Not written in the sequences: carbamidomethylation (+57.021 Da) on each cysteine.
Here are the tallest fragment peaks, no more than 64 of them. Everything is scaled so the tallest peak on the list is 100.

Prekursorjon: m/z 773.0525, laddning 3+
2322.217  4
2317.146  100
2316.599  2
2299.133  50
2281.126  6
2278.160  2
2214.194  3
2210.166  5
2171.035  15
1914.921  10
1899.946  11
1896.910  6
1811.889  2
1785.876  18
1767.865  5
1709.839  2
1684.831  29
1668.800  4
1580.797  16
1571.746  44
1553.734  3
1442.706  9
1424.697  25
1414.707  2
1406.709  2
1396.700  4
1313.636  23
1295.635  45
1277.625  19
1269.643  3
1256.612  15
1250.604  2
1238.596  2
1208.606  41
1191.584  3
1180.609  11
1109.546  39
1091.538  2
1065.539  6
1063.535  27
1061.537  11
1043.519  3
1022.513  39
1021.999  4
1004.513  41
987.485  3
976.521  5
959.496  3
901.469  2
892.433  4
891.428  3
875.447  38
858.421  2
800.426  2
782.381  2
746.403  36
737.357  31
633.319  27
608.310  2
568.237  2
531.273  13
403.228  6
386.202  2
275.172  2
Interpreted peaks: 275.172 is y2, 403.228 is y3, 633.319 is y5, 746.403 is y6, 875.447 is y7, 1022.513 is y8, 1109.546 is y9, 1256.612 is y10, 1313.636 is y11, 1580.797 is y14, 1709.839 is y15, 608.310 is b5, 737.357 is b6, 891.428 is b8, 1004.513 is b9, 1061.537 is b10, 531.273 is b10++, 1208.606 is b11, 1295.635 is b12, 1442.706 is b13, 1571.746 is b14, 1684.831 is b15, 1785.876 is b16, 1914.921 is b17, 1021.999 is b18++, 2171.035 is b19, 386.202 is y3-NH3, 858.421 is y7-NH3, 1091.538 is y9-H2O, 1238.596 is y10-H2O, 782.381 is y14-NH3++, 987.485 is b9-NH3, 1043.519 is b10-H2O, 1191.584 is b11-NH3, 1277.625 is b12-H2O, 1424.697 is b13-H2O, 1553.734 is b14-H2O, 1767.865 is b16-H2O, 1896.910 is b17-H2O, 976.521 is a9, 1180.609 is a11, 1414.707 is a13, 2317.146 is precursor
Suggested sequence: AAHK[Lactyl]QEPGLGFSFELTEQQK
Confidence: 90%
PTMs: lactylation on K4
Molecular formula: C103H157N27O34
Calculated monoisotopic mass: 2316.1386 Da
Backbone bonds with an ion: 14 of 19
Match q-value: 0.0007
Protein's organism: Mus musculus
Residues whose order the peaks leave open: A1-Q5, P7-G8

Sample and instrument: Source species: Mus musculus. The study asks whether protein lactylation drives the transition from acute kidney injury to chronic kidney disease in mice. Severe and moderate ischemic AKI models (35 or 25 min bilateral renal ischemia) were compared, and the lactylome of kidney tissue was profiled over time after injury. Conditions of this sample: material: kidney. Cleaved with trypsin. MS instrument: timsTOF Pro. Note that fragments of known charge are reported as if singly charged.